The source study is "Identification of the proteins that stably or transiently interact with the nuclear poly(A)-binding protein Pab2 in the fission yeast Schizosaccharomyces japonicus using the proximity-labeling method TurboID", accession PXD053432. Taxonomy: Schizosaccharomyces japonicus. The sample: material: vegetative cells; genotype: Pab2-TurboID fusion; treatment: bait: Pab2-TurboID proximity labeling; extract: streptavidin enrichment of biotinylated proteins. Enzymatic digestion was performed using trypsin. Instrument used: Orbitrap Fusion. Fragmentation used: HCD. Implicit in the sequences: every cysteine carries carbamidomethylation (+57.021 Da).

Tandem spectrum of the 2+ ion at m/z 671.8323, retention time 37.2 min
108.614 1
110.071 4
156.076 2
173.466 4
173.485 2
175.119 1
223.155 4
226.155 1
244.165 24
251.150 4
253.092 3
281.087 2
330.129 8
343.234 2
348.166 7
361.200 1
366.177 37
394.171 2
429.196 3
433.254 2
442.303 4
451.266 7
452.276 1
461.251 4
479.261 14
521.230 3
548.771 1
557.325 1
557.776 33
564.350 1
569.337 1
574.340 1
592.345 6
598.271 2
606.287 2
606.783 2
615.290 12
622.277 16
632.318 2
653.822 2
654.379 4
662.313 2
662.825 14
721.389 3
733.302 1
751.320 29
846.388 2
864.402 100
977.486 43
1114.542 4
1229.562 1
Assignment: IDHILETCWR (almost certain, 99%)
Modifications: only the fixed ones
Molecular formula: C59H91N17O17S
Monoisotopic mass: 1341.6500 Da
Precursor mass error: +0.1 ppm
Intensity explained: 83%
Backbone bonds with an ion: 9 of 9
Measured neutral mass: 1341.650 Da
Residues the ladder does not order: none
Fragment ions: immonium H at 110.07, y1 at 175.12, int(HI-CO) at 223.16, int(HI) at 251.15, int(DH) at 253.09, b3-H2O at 348.17, y2 at 361.20, b3 at 366.18, a4 at 451.27, b4-H2O at 461.25, b4 at 479.26, y3 at 521.23, y8-H2O^2 at 548.77, y8^2 at 557.78, a5 at 564.35, b5-H2O at 574.34, b5 at 592.35, y9-H2O^2 at 606.29, y9-H2O^2+i at 606.78, y9^2 at 615.29, y4 at 622.28, p-H2O^2 at 662.83, b6 at 721.39, y5-H2O at 733.30, y5 at 751.32, y6-H2O at 846.39, y6 at 864.40, y7 at 977.49, y8 at 1114.54, y9 at 1229.56